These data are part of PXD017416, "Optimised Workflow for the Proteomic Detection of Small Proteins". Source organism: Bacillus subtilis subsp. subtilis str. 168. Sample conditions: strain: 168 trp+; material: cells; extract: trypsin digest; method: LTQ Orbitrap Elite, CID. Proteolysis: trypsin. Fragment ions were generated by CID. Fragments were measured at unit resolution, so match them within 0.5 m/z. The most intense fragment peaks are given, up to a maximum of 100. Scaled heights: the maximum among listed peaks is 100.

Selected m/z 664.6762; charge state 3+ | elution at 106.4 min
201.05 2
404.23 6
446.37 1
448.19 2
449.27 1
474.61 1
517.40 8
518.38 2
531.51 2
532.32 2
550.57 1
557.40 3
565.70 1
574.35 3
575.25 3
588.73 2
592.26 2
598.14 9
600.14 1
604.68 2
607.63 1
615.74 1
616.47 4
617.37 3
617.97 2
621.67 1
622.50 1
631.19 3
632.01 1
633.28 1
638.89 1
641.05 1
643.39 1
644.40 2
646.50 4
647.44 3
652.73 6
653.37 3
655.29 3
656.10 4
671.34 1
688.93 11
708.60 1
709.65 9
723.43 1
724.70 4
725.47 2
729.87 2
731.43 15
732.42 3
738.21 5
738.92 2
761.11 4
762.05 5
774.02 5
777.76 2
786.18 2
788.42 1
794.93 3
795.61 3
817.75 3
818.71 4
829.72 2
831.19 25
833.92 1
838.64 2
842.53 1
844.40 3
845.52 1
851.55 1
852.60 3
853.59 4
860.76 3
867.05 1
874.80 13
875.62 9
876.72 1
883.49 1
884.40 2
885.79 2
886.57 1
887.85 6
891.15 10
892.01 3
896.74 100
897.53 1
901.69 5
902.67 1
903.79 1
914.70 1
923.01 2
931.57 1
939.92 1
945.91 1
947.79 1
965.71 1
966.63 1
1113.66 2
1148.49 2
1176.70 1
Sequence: TVMNELKDC[Carbamidomethyl]GLDVISIGK
P(correct): 99%
Chemical formula: C84H146N22O29S2
Monoisotopic mass: 1991.0067 Da
Error: +0.0 ppm
Backbone bonds with an ion: 11 of 17
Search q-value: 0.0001
Order taken from the database: T1-V2, L6-C9, I16-K18
Identified fragments: 896.74 is y16²⁺; 831.19 is y15²⁺; 731.43 is y7; 688.93 is b12²⁺; 598.14 is y16³⁺; 709.65 is y13²⁺; 517.40 is y5; 404.23 is y4; 774.02 is y14²⁺; 901.69 is y9; 616.47 is y6; 732.42 is y7 isotope; 794.93 is b14²⁺; 518.38 is y5 isotope; 838.64 is b15²⁺; 1148.49 is b10; 902.67 is y9 isotope